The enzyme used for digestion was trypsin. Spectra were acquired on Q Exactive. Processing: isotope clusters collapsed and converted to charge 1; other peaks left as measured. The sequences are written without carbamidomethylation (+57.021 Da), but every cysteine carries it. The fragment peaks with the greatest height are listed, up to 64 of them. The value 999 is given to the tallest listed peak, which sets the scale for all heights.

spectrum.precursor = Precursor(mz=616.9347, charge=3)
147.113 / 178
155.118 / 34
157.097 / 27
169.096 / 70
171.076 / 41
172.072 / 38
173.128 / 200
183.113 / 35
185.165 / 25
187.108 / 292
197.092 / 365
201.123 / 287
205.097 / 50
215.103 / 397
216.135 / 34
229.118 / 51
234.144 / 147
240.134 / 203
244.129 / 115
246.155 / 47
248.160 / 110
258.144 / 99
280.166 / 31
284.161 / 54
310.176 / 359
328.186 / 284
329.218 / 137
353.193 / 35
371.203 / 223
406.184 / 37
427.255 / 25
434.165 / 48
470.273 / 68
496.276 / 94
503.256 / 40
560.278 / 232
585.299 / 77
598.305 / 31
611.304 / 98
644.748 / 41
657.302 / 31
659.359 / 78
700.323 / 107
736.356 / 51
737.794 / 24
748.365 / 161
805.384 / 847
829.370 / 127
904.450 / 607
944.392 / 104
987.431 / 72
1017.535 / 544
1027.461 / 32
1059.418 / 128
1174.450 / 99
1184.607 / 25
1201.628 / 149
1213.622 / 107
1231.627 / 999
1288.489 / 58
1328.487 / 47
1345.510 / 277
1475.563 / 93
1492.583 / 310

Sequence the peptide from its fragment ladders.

The neutral mass calculated from the precursor m/z 616.9347 and charge 3+ is 1847.782 Da.

The y-ion series, read from the C-terminus, with a start of 19.018 (water plus a proton):
y1 147.113: +128.095 = K
y2 234.144: +87.031 = S
y3 371.203: +137.059 = H
y4 470.273: +99.070 = V
y5 585.299: +115.026 = D
y6 700.323: +115.024 = D
y7 829.370: +129.047 = E
y8 944.392: +115.022 = D
y9 1059.418: +115.026 = D
y10 1174.450: +115.032 = D
y11 1288.489: +114.039 = N
y12 1345.510: +57.021 = G
y13 1492.583: +147.073 = F
Beyond the last y ion, up to the whole peptide (MH+): 356.21 = residues left unassigned

b series | from N-terminus | start H+ (1.007):
b2 201.123: +200.116 = a gap consistent with L/I + S, or T + V
b3 258.144: +57.021 = G

b 258.144 plus y 1492.583 differs from the neutral mass plus two protons by 99.07 = V

Putting the steps together: [gap 200.116]GVFGNDDDEDDVHSK. This is not a full sequence.

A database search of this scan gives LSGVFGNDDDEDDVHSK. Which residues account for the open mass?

LS weighs 200.116, for the gap of 200.116.
The peptide's calculated mass is 1847.781 Da.

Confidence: 0.99
Peak annotations: y1+ 147.11, a2+ 173.13, b2-H2O+ 183.11, b2+ 201.12, y2-H2O+ 216.14, y2+ 234.14, b3-H2O+ 240.13, internal SGV 244.13, b3+ 258.14, y3-H2O+ 353.19, y3+ 371.20, y7-H2O++ 406.18, internal FGND 434.17, y4+ 470.27, y5+ 585.30, y11++ 644.75, y6+ 700.32, y13-H2O++ 737.79, y7+ 829.37, y8+ 944.39, y9+ 1059.42, y10+ 1174.45, y11+ 1288.49, y12-NH3+ 1328.49, y12+ 1345.51, y13-NH3+ 1475.56, y13+ 1492.58